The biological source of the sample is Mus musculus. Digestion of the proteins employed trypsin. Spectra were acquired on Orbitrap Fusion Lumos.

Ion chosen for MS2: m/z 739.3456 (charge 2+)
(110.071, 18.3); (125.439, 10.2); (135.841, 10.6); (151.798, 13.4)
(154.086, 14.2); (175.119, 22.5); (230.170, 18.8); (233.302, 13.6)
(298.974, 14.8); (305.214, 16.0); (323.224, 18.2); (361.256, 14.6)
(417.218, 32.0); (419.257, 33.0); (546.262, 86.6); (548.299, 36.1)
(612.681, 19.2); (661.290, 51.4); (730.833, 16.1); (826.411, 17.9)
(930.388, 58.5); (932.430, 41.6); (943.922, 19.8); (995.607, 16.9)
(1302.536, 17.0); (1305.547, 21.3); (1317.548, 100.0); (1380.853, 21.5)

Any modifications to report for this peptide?
Yes. Modification entry: a TMTpro tag on the N-terminus.

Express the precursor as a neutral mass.
1476.677 Da, i.e. (m/z − 1.00728) × 2.

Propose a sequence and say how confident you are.
(tmtpro)-NEGPDDEQNR (0.99)

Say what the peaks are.
175.119 -> y1, 305.214 -> cleaved tag, 417.218 -> y3, 419.257 -> b1, 546.262 -> y4, 548.299 -> b2, 661.290 -> y5, 730.833 -> parent-NH3²⁺, 930.388 -> y8, 932.430 -> b6